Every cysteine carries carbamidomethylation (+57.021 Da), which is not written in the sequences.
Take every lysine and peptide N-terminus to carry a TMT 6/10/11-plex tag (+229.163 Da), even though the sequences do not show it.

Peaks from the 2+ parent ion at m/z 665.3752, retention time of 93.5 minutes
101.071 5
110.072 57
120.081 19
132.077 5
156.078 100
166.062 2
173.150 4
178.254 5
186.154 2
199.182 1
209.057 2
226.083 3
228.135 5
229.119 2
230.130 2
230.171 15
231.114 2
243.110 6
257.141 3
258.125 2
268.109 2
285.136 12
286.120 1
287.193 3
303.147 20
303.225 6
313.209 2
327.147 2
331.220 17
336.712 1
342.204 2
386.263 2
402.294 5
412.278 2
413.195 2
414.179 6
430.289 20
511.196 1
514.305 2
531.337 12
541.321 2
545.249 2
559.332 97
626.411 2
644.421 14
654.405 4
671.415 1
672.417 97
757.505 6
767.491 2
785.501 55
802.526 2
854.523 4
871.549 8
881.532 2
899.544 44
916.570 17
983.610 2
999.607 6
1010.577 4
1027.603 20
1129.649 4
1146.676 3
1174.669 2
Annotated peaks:
* 156.078 = y1+ +H
* 303.147 = y2+ +F
* 545.249 = y4+ +NQ
* 331.220 = b1+ +T
* 430.289 = b2+ +V
* 559.332 = b3+ +E
* 672.417 = b4+ +L
* 785.501 = b5+ +L
* 899.544 = b6+ +N
* 1027.603 = b7+ +Q
* 1174.669 = b8+ +F
* 285.136 = y2-H2O+
* 413.195 = y3-H2O+
* 414.179 = y3-NH3+
* 412.278 = b2-H2O+
* 541.321 = b3-H2O+
* 654.405 = b4-H2O+
* 767.491 = b5-H2O+
* 881.532 = b6-H2O+
* 1010.577 = b7-NH3+
* 303.225 = a1+
* 402.294 = a2+
* 531.337 = a3+
* 644.421 = a4+
* 757.505 = a5+
* 871.549 = a6+
* 999.607 = a7+
* 1146.676 = a8+
* 228.135 = internal LN
* 229.119 = internal VE
* 243.110 = internal NQ
* 342.204 = internal VEL
* 101.071 = imm. Q
* 110.072 = imm. H
* 120.081 = imm. F
* 230.171 = intact tag
ID: TVELLNQFH
Confidence in the match: firm
Molecular formula: C58[13C]4H97N14[15N]O17; Calculated mass: 1328.7291 Da; Matched intensity: 89%; Source protein: Chain A, iron Centre cytochrome c protein (Dhaf_3269, B8G2D7); Species: Desulfitobacterium hafniense; Order not shown by the fragments: none

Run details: The sample is from Desulfitobacterium hafniense DCB-2. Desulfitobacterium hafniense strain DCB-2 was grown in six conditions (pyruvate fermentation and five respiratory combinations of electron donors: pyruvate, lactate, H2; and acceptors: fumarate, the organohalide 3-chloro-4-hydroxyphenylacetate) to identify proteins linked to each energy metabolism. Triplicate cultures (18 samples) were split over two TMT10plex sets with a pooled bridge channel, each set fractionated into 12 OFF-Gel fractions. The protease here was trypsin. Data were collected with HCD fragmentation on Orbitrap Fusion Lumos.